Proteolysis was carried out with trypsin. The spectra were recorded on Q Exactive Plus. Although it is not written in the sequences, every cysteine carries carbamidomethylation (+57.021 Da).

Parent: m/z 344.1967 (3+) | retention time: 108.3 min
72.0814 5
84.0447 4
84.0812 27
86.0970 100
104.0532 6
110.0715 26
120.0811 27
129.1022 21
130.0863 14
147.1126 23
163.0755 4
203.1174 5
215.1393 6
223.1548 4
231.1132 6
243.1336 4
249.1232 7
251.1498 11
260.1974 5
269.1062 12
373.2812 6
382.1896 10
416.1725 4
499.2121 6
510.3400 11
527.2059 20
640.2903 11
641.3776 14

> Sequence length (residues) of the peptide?
Its length is 8 residues.

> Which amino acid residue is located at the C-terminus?
K (lysine).

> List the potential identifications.
LEFMHILK - 99%

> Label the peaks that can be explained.
* 84.0447 = imm E-H2O
* 84.0812 = imm K-NH3
* 86.0970 = imm L/I
* 104.0532 = imm M
* 110.0715 = imm H
* 120.0811 = imm F
* 129.1022 = y1-H2O
* 130.0863 = y1-NH3
* 147.1126 = y1
* 215.1393 = a2
* 223.1548 = internal HI-CO
* 243.1336 = b2
* 251.1498 = internal HI
* 260.1974 = y2
* 269.1062 = internal MH
* 373.2812 = y3
* 382.1896 = internal MHI
* 416.1725 = internal FMH
* 510.3400 = y4
* 640.2903 = b5-H2O
* 641.3776 = y5

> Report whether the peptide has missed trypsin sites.
Zero.

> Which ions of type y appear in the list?
y1, y2, y3, y4 and y5.

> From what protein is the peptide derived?
Serine repeat antigen 1 (PBANKA_0305100, A0A509AH14), residues 1324 to 1331.